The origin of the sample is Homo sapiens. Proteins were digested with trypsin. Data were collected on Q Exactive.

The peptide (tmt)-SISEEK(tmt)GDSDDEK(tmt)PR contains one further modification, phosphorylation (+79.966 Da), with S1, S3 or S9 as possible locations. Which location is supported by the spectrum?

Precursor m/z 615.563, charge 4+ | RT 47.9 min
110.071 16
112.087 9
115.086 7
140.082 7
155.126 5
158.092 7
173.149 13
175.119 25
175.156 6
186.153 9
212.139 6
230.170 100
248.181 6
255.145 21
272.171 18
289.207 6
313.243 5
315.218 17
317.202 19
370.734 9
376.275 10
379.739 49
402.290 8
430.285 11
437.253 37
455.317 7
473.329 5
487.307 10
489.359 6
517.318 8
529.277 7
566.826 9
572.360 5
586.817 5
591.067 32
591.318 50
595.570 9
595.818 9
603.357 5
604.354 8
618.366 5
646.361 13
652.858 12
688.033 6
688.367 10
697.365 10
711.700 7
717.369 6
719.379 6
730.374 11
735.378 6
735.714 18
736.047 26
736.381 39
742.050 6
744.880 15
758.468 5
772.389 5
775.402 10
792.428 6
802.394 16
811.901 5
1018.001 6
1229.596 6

S9 fits b4 at 646.361, b8++ at 652.858 and b5 at 775.402; the alternative, S3, fails to. Putting the modification on S9 matches b1 at 317.202, b4 at 646.361 and b8++ at 652.858; putting it on S1 does not. Site = S9; peptide = (tmt)-SISEEK(tmt)GDS(ph)DDEK(tmt)PR.

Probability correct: 0.99
Identified fragments:
Imm-R-NH3	112.087
y1-NH3	158.092
y1	175.119
cleaved tag	230.170
y2-NH3	255.145
y2	272.171
a1	289.207
y3++	315.218
b1	317.202
y4-H2O++	370.734
y4++	379.739
a2	402.290
b2	430.285
y5++	437.253
int. K(tmt)P	455.317
int. EK(tmt)	487.307
b3	517.318
y7-H3PO4++	529.277
parent-H3PO4++++	591.067
parent-H3PO4++++ M+1	591.318
a4	618.366
b4	646.361
b8++	652.858
b10-H3PO4++	744.880
y4	758.468
b5	775.402
b11-H3PO4++	802.394
y9-H3PO4	1229.596